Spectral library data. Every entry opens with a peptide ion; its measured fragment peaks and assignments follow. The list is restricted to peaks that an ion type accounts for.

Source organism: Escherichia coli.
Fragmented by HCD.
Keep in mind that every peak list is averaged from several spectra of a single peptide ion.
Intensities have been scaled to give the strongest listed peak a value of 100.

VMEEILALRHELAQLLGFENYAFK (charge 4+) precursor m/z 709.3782
203.123	32	a(2)
205.099	4	int. GF
231.119	13	b(2)
259.094	6	int. EE
261.093	3	int. ME
278.116	4	int. NY
294.183	13	y(2)
349.153	4	int. NYA
360.159	4	b(3)
365.221	14	y(3)
372.179	3	int. EEI
390.136	5	int. MEE
459.724	4	y(7)++
489.204	7	b(4)
528.286	9	y(4)
545.298	5	b(14)+++
602.288	5	b(5)
642.328	18	y(5)
661.353	19	b(11)++
717.896	19	b(12)++
753.417	35	b(13)++
771.372	28	y(6)
786.412	3	b(7)
817.446	100	b(14)++
873.988	29	b(15)++
918.440	16	y(7)
930.531	3	b(16)++
958.441	4	y(8)-NH3
959.043	7	b(17)++
975.463	98	y(8)
1055.597	5	b(9)
1088.548	20	y(9)
1192.656	3	b(10)
1201.632	5	y(10)
1505.823	4	b(13)
Conf.: very strong, 99%

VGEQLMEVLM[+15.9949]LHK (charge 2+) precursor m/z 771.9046
110.071	24	immonium H
129.102	83	a(2)
130.086	20	y(1)-NH3
147.112	58	y(1)
157.097	25	b(2)
284.171	41	y(2)
286.139	24	b(3)
315.129	64	int. GEQ
414.198	50	b(4)
499.285	15	a(5)
509.267	11	b(5)-H2O
527.283	20	b(5)
657.378	13	y(5)
756.443	21	y(6)
762.892	14	p-H2O++
952.526	49	y(8)-CH4SO
1016.525	100	y(8)
1065.616	18	y(9)-CH4SO
1129.615	23	y(9)
Conf.: very strong, 99%

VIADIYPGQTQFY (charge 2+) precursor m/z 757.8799
120.081	100	immonium F
136.076	28	immonium Y
182.081	25	y(1)
185.165	62	a(2)
186.087	6	int. GQ
213.160	45	b(2)
277.154	10	int. IY
283.140	38	int. PGQ
284.197	7	b(3)
329.149	29	y(2)
377.181	6	int. TQF
384.187	15	int. PGQT
392.181	6	int. DIY
399.223	48	b(4)
413.239	8	int. IADI
439.197	6	y(3)-H2O
446.203	5	int. YPGQ
463.218	11	int. ADIY
484.312	9	a(5)
512.246	27	int. PGQTQ
512.307	12	b(5)
659.314	13	int. PGQTQF
675.370	8	b(6)
822.377	6	y(7)-H2O
823.364	9	y(7)-NH3
840.388	32	y(7)
1003.452	7	y(8)
Conf.: very strong, 99%

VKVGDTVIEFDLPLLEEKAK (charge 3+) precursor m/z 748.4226
201.124	13	y(2)-NH3
218.151	6	y(2)
228.172	17	b(2)
229.119	7	int. DL
263.104	11	int. FD
272.126	13	int. VGD
327.241	7	b(3)
346.247	8	y(3)
374.135	7	int. EFD-H2O
392.147	7	int. EFD
453.274	6	int. PLLE
464.282	43	y(8)++
475.290	11	y(4)
520.825	6	y(9)++
582.323	8	b(6)-H2O
600.339	10	b(6)
602.320	6	b(11)++
604.333	17	y(5)
699.408	22	b(7)
710.412	10	int. PLLEEK
717.419	31	y(6)
812.494	18	b(8)
830.505	18	y(7)
927.556	100	y(8)
941.537	17	b(9)
1040.640	12	y(9)
1155.668	15	y(10)
1203.632	38	b(11)
1302.739	13	y(11)
1316.716	11	b(12)
1431.781	14	y(12)
1544.865	9	y(13)
Conf.: very strong, 99%

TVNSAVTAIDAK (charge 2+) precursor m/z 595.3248
129.102	17	y(1)-H2O
130.086	6	y(1)-NH3
147.113	11	y(1)
173.128	100	a(2)
183.113	3	b(2)-H2O
200.139	3	y(2)-H2O
201.123	24	b(2)
218.150	13	y(2)
255.109	4	int. NSA-H2O
273.119	10	int. NSA
315.166	5	b(3)
333.177	12	y(3)
401.204	4	int. TAID
446.262	7	y(4)
517.298	7	y(5)
618.346	15	y(6)
717.414	9	y(7)
788.452	5	y(8)
875.484	5	y(9)
989.526	9	y(10)
Conf.: very strong, 99%

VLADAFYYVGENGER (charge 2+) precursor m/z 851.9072
120.081	28	immonium F
136.076	26	immonium Y
157.134	5	int. LA-CO
158.092	4	y(1)-NH3
175.119	28	y(1)
185.128	10	int. LA
185.165	82	a(2)
191.118	4	int. AF-CO
213.160	63	b(2)
219.113	9	int. AF
258.108	21	int. ADA
284.197	10	b(3)
286.140	9	int. VGE
300.155	22	int. LAD
334.139	14	int. DAF
361.183	6	y(3)
371.192	14	int. LADA
382.176	8	int. AFY
399.224	17	b(4)
405.176	9	int. ADAF
442.267	8	a(5)
458.198	5	y(4)-NH3
470.261	7	b(5)
475.226	24	y(4)
497.204	5	int. DAFY
604.268	9	y(5)
661.290	79	y(6)
760.358	54	y(7)
923.422	93	y(8)
1086.485	100	y(9)
1233.554	61	y(10)
1304.590	30	y(11)
1419.614	23	y(12)
1490.653	32	y(13)
Conf.: very strong, 99%